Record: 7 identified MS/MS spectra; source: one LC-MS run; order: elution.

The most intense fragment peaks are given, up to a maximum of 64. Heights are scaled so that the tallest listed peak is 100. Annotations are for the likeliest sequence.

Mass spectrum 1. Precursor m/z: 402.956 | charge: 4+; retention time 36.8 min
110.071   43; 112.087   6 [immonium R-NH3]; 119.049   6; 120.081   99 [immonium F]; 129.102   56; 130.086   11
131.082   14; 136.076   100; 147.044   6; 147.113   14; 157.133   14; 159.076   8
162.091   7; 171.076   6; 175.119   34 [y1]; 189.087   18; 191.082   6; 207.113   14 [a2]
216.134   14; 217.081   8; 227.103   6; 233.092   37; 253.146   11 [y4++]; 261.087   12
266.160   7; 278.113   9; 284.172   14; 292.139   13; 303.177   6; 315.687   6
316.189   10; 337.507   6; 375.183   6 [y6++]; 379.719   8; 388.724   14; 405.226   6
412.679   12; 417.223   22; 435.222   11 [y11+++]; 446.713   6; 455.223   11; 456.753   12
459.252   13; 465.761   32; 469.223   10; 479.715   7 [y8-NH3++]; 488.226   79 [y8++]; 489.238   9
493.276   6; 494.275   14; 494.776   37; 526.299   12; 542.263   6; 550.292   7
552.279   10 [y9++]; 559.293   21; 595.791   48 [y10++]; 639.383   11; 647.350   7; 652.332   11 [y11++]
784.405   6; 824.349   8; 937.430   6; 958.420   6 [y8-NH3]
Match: FSALSKPEEDSSRR - 0.99
Matched intensity: 31% | Measured neutral mass: 1607.795 Da

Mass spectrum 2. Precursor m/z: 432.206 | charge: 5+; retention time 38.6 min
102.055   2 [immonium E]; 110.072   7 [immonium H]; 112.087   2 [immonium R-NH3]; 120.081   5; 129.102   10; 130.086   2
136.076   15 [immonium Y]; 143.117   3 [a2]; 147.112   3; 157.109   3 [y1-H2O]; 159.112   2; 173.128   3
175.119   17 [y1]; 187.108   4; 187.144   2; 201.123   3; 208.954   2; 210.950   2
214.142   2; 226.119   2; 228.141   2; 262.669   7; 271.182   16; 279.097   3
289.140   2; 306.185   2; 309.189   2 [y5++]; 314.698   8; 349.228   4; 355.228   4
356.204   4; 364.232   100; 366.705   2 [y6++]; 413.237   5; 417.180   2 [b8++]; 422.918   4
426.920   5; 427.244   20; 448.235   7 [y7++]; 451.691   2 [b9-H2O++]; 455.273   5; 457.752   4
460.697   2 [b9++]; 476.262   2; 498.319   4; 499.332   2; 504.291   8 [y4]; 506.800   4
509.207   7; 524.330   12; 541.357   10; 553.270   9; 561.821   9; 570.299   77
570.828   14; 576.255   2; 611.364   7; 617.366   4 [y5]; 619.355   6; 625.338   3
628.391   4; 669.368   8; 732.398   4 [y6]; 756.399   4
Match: GIHGEHSDSEGGVYDISNKR - 0.90
Matched intensity: 17% | Measured neutral mass: 2155.994 Da

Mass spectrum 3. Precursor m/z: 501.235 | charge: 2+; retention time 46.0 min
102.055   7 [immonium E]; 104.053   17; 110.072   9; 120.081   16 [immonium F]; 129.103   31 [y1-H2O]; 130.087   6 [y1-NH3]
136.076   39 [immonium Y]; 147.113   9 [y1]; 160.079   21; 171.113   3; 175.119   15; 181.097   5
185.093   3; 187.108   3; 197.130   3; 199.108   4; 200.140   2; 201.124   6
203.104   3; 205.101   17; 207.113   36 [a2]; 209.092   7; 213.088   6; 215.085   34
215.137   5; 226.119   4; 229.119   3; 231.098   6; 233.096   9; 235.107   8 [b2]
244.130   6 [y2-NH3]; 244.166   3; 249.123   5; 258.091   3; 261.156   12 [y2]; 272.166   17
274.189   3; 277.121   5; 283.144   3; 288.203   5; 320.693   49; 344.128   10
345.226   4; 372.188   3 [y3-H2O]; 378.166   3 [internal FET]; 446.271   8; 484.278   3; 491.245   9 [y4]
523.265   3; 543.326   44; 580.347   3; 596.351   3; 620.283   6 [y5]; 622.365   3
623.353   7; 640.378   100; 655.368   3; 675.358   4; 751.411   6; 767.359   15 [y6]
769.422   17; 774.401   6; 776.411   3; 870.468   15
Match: AYFETENK - 0.90
Matched intensity: 28% | Measured neutral mass: 1000.455 Da

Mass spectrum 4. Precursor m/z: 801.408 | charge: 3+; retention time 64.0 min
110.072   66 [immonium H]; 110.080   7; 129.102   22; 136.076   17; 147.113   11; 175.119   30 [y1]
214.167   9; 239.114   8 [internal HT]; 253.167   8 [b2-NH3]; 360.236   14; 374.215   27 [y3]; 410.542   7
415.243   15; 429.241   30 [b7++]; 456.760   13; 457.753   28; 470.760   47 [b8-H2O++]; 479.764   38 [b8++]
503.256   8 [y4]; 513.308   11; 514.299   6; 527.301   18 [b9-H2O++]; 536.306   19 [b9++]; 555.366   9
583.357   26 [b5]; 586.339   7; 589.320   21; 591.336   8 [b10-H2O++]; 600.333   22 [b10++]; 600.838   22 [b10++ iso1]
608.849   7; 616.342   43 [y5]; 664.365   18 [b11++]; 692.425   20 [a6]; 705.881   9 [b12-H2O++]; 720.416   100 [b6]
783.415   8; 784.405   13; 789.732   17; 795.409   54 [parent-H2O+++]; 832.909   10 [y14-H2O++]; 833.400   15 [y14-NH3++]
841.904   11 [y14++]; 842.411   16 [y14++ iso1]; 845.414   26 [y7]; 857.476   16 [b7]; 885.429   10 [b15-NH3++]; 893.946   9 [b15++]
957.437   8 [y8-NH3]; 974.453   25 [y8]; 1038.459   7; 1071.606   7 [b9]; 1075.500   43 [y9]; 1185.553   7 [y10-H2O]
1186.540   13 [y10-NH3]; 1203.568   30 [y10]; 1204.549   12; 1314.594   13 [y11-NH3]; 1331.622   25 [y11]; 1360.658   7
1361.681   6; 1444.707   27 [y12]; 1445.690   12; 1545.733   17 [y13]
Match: LREAIHHTLQQTENDLEAQR - 0.99
Matched intensity: 77% | Measured neutral mass: 2401.202 Da

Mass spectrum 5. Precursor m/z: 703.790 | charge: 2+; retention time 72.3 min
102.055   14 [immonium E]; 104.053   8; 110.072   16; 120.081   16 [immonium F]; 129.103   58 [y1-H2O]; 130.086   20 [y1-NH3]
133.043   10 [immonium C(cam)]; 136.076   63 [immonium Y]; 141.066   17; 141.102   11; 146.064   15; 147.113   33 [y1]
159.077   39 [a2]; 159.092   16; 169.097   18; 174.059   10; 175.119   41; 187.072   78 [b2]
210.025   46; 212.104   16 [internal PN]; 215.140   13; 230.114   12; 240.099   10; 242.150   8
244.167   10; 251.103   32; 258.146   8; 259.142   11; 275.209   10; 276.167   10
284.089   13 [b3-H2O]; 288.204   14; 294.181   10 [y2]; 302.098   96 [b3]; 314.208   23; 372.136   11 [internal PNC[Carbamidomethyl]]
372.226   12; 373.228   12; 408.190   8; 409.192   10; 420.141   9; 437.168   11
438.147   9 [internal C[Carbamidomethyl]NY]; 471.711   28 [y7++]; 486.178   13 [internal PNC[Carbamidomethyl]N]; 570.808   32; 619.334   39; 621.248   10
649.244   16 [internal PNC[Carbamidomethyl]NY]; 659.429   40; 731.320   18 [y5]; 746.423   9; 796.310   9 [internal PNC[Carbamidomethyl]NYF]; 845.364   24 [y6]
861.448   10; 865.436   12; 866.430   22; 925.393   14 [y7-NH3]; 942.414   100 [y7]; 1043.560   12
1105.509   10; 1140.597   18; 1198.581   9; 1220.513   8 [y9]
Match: GEDYPNC[Carbamidomethyl]NYFK - 0.99
Matched intensity: 53% | Measured neutral mass: 1405.565 Da

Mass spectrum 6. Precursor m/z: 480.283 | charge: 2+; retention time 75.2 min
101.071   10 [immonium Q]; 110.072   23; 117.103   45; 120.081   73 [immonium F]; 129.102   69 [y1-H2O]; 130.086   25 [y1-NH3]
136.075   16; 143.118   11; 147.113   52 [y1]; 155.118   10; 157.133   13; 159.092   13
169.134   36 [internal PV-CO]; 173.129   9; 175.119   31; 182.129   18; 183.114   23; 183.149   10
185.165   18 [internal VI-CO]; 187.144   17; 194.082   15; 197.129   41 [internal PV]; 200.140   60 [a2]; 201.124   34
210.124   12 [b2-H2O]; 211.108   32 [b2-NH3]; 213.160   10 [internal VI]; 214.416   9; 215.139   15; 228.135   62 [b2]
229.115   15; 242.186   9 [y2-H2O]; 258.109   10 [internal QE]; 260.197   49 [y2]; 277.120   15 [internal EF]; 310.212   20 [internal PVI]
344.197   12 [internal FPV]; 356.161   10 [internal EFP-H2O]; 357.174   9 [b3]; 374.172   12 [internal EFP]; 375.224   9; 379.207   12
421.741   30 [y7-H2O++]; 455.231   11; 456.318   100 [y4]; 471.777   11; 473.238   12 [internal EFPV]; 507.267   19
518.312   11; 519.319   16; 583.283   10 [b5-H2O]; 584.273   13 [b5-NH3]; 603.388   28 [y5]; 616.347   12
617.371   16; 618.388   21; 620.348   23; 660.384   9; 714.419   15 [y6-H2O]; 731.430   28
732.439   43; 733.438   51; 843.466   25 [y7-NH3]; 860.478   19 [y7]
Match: VQEFPVIK - 0.99
Matched intensity: 59% | Measured neutral mass: 958.551 Da

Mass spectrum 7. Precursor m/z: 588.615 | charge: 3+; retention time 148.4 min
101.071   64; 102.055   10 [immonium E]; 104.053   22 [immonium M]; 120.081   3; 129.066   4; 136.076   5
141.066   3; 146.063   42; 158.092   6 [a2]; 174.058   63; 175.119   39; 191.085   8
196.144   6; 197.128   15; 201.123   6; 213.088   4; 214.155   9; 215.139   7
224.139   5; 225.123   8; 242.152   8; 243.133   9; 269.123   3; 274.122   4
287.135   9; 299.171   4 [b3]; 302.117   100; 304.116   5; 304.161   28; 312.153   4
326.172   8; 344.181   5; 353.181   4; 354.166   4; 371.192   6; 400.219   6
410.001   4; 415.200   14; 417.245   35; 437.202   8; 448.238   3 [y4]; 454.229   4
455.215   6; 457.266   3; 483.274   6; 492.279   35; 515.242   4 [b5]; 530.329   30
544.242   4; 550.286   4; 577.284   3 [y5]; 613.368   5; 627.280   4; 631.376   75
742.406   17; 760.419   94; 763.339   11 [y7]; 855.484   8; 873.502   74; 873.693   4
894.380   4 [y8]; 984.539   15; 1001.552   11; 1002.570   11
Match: NAIDTLLEMGEETAEK - 0.90
Matched intensity: 6% | Measured neutral mass: 1762.823 Da

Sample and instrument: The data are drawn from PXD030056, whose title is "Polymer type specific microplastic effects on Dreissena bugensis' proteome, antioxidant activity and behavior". The analysed material came from Dreissena rostriformis bugensis. The sample: material: digestive gland. Proteolysis was carried out with trypsin. Acquired on Q Exactive HF-X.